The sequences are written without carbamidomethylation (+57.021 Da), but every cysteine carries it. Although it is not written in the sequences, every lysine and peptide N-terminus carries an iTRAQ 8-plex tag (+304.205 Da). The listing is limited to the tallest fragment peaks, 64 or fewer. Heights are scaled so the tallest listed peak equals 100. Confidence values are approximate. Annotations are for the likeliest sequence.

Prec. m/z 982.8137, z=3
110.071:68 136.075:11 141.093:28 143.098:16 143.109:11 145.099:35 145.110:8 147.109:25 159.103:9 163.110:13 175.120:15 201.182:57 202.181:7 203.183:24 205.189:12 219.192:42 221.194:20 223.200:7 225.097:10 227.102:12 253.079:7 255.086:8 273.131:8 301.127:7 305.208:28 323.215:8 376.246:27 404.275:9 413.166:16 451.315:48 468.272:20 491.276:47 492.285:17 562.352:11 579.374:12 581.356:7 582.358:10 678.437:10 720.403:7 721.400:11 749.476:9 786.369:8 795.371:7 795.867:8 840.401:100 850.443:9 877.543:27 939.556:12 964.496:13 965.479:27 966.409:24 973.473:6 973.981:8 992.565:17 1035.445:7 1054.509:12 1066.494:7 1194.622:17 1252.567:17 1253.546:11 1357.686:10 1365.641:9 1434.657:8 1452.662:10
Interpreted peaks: 451.315 is y1, 579.374 is y2, 678.437 is y3, 749.476 is y4, 877.543 is y6, 992.565 is y7, 1194.622 is y9, 1357.686 is y10, 376.246 is b1, 491.276 is b2, 840.401 is b5, 1066.494 is b7, 1252.567 is b9, 1365.641 is b10, 1452.662 is b11, 795.371 is b12(2+), 1035.445 is b16(2+), 562.352 is y2-NH3, 1434.657 is b11-H2O, 786.369 is b12-H2O(2+), 225.097 is internal-SH, 227.102 is internal-PE, 273.131 is internal-HY-CO, 301.127 is internal-HY, 413.166 is internal-DPEA, 110.071 is immonium H, 136.075 is immonium Y, 795.867 is b12(2+) M+1
Peptide candidates:
1. ADSFDPEADLSHYSDDGAAVQK (prob. 0.99)
Molecular formula: C113[13C]14H192N32[15N]2O46
Monoisotopic mass: 2945.4140 Da
Share of listed intensity explained: 48%
Bonds covered: 15 of 21
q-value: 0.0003
Observed mass: 2945.419 Da
Stretches of unproven order: S3-D5, P6-E7, A8-D9, S14-D15, G17-A18

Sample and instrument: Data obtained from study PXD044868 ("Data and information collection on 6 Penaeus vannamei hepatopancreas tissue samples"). The origin of the sample is Penaeus vannamei. The sample: material: hepatopancreas; treatment: white spot syndrome virus infection; time: 12 h post infection. The digest was prepared with trypsin. Mass spectrometer: Q Exactive HF.